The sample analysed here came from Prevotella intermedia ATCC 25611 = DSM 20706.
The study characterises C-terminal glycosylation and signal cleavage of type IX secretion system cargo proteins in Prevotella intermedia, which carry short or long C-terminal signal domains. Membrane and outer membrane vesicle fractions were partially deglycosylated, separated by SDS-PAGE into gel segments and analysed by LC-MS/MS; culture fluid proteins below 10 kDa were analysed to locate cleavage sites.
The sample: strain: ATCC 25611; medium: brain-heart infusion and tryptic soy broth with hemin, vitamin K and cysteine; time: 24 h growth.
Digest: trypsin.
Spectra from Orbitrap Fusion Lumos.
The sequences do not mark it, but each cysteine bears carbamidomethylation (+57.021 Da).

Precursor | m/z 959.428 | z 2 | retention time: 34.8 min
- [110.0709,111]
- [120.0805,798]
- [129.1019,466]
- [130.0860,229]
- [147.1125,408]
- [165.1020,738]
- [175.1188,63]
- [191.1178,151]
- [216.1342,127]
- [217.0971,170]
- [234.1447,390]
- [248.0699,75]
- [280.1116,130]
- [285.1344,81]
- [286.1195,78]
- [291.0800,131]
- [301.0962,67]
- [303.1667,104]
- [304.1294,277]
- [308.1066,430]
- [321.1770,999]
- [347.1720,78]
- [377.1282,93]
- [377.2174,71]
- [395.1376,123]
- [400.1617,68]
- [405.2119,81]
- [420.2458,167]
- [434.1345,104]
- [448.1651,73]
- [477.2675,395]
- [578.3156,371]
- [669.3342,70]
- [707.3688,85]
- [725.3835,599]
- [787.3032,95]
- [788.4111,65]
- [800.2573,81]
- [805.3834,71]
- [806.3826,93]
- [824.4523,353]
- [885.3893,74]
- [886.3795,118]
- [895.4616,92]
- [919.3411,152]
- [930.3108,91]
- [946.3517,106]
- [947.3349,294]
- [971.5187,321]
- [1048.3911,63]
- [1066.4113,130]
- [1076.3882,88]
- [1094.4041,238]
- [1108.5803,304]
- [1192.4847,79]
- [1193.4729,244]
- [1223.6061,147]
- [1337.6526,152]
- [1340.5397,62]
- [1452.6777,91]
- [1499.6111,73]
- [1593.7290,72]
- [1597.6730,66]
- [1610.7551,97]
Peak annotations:
147.11 → y1
234.14 → y2
321.18 → y3
420.25 → y4
477.27 → y5
578.32 → y6
725.38 → y7
824.45 → y8
971.52 → y9
1108.58 → y10
1223.61 → y11
1337.65 → y12
669.33 → y12(2+)
1452.68 → y13
1610.76 → y15
308.11 → b2
395.14 → b3
947.33 → b8
1094.40 → b9
1193.47 → b10
1340.54 → b11
1597.67 → b14
886.38 → b16(2+)
129.10 → y1-H2O
130.09 → y1-NH3
216.13 → y2-H2O
303.17 → y3-H2O
707.37 → y7-H2O
1593.73 → y15-NH3
377.13 → b3-H2O
448.17 → b4-H2O
930.31 → b8-NH3
1076.39 → b9-H2O
280.11 → a2
919.34 → a8
1066.41 → a9
248.07 → int. CS
285.13 → int. HF
400.16 → int. N[+0.9840]HF
405.21 → int. VFTG
434.13 → int. CSAD
110.07 → immonium H
120.08 → immonium F
Peptide call: FCSADNN[+0.9840]HFVFTGVSSK
Posterior probability: 0.90
Also possible: FCSADN[+0.9840]NHFVFTGVSSK (0.05)
PTMs: deamidation on N7
Molecular formula: C84H120N22O28S
Calculated mass: 1916.8363 Da
Intensity explained: 78%
Cleavages seen: 15 of 16
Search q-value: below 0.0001
Precursor neutral mass: 1916.841 Da
Residues whose order the peaks leave open: F1-C2